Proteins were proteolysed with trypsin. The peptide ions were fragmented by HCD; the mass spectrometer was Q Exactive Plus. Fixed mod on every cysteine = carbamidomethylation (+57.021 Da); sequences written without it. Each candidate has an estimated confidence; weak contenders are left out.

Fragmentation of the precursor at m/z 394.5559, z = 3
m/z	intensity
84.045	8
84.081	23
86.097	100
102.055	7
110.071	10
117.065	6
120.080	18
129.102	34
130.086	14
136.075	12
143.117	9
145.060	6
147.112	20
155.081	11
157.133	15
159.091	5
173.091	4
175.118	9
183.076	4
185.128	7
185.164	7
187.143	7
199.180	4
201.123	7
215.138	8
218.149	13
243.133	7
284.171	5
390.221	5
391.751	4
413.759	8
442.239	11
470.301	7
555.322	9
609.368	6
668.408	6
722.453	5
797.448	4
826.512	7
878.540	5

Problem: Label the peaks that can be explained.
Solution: 147.11 [y1 +K] | 284.17 [y2 +H] | 442.24 [y4 +SA] | 555.32 [y5 +L] | 668.41 [y6 +L] | 797.45 [y7 +E] | 129.10 [y1-H2O] | 130.09 [y1-NH3] | 390.22 [y7-H2O++] | 183.08 [b2-H2O] | 102.06 [a1] | 173.09 [a2] | 157.13 [internal AL-CO] | 185.13 [internal AL] | 201.12 [internal LS] | 215.14 [internal LE-CO] | 243.13 [internal LE] | 84.05 [Imm-E-H2O] | 84.08 [Imm-K-NH3] | 86.10 [Imm-L/I] | 110.07 [Imm-H]

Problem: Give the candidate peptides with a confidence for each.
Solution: EAALELLSAHK
How sure: 99%

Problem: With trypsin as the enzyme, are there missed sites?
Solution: None.